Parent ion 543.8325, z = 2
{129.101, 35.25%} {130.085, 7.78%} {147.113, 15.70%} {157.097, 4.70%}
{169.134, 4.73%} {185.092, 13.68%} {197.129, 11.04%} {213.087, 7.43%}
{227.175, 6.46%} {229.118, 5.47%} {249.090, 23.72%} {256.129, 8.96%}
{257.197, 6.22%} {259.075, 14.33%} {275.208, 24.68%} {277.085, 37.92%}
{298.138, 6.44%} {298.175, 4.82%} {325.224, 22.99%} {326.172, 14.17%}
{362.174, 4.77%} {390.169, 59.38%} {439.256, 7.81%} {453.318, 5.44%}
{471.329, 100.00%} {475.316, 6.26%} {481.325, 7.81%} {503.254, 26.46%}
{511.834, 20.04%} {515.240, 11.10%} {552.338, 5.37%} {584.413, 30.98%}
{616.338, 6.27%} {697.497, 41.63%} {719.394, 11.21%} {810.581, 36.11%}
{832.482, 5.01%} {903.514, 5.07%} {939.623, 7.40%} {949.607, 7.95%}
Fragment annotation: [(129.101, "y1-H2O"), (130.085, "y1-NH3"), (147.113, "y1"), (169.134, "int(PV-CO)"), (197.129, "int(PV)"), (213.087, "b2-CH4SO"), (227.175, "int(LL)"), (249.090, "a2"), (257.197, "y2-H2O"), (259.075, "b2-H2O"), (275.208, "y2"), (277.085, "b2"), (325.224, "int(PVK)"), (326.172, "b3-CH4SO"), (362.174, "a3"), (390.169, "b3"), (439.256, "b4-CH4SO"), (453.318, "y4-H2O"), (471.329, "y4"), (503.254, "b4"), (511.834, "prec-CH4SO++"), (552.338, "b5-CH4SO"), (584.413, "y5"), (616.338, "b5"), (697.497, "y6"), (810.581, "y7"), (939.623, "y8")]
Putative IDs:
1. M[Oxidation]ELLIPVKK (0.99)
PTMs: oxidation on M1 | Molecular formula: C50H91N11O13S | Error: -1.3 ppm | Matched intensity: 86% | Cleavages seen: 7 of 8 | Taxon: Homo sapiens | Precursor neutral mass: 1085.650 Da | Stretches of unproven order: P6-V7

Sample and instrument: The biological source of the sample is Homo sapiens. Enzyme used for proteolysis: trypsin. The peptide ions were fragmented by HCD.